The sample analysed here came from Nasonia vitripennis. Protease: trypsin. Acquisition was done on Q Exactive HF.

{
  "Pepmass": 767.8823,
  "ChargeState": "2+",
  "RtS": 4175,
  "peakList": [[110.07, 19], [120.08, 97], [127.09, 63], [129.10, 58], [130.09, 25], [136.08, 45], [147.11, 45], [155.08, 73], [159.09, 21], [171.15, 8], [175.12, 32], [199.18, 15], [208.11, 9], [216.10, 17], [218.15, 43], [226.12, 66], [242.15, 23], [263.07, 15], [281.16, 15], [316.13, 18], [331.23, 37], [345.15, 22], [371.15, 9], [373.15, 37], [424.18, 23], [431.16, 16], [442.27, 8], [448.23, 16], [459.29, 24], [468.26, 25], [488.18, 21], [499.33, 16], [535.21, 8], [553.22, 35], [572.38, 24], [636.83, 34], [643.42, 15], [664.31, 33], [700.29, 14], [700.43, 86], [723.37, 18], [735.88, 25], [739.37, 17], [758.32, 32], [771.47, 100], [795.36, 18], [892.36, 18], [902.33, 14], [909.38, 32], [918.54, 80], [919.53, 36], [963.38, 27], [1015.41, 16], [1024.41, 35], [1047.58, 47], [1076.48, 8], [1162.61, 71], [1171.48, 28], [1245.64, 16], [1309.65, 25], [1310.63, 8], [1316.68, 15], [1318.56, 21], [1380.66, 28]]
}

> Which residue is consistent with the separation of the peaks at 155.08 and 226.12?
A gap of 71.04 fits alanine (A), residue mass 71.04.

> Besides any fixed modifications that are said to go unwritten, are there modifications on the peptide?
Yes, it is modified: oxidation on M4.

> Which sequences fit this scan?
  GPAM(+15.99)DEFAGALQLAK	firm, 99%

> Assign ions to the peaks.
120.08,imm F
127.09,a(2)
129.10,y(1)-H2O
130.09,y(1)-NH3
147.11,y(1)
155.08,b(2)
208.11,b(3)-H2O
218.15,y(2)
226.12,b(3)
242.15,int LQ
263.07,int M(+15.99)D
316.13,int PAM(+15.99)
331.23,y(3)
373.15,b(4)
424.18,b(5)-CH4SO
431.16,int PAM(+15.99)D
442.27,y(4)-NH3
459.29,y(4)
488.18,b(5)
553.22,b(6)-CH4SO
572.38,y(5)
643.42,y(6)
700.29,b(7)-CH4SO
700.43,y(7)
735.88,precursor-CH4SO^2
739.37,y(14)^2
771.47,y(8)
892.36,b(9)
918.54,y(9)
963.38,b(10)
1047.58,y(10)
1076.48,b(11)
1162.61,y(11)
1245.64,y(12)-CH4SO
1309.65,y(12)
1316.68,y(13)-CH4SO
1380.66,y(13)

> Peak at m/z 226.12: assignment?
For m/z 226.12, the assignment is b(3): the first 3 residues (GPA), charge 1+.

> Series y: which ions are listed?
y1, y2, y3, y4, y5, y6, y7, y8, y9, y10, y11, y12, y13 and y14.

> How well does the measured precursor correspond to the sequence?
Computed m/z 767.8821, giving +0.2 ppm error.